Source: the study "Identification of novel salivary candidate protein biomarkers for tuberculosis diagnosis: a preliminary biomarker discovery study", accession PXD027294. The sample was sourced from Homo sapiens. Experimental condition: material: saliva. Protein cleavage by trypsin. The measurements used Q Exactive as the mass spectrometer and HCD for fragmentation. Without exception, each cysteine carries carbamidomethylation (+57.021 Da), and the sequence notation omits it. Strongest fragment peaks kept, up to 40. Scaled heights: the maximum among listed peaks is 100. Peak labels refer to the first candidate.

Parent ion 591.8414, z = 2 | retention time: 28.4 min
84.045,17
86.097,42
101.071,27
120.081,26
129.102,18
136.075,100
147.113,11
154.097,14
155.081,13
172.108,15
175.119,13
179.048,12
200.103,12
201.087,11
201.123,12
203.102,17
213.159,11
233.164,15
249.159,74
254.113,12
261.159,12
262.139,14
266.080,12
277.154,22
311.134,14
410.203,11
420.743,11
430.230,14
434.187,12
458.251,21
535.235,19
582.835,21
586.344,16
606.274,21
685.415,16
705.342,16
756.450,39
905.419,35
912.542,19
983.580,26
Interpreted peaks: {"y1 +R": 175.119, "y3 +PW": 458.251, "y4 +K": 586.344, "y5 +V": 685.415, "y6 +A": 756.450, "y8 +GV": 912.542, "y9 +A": 983.580, "b2 +QA": 200.103, "b3-NH3": 254.113, "b4-NH3": 311.134, "b5-NH3": 410.203, "a1": 101.071, "a2": 172.108, "prec-H2O 2+": 582.835, "imm. Q-NH3": 84.045}
Assignment: QAAGVAVKPWR, 0.99
PTMs: none
Error: +1.1 ppm
Bonds covered: 7 of 10
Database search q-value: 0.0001
From protein: IgGFc-binding protein (FCGBP, Q9Y6R7)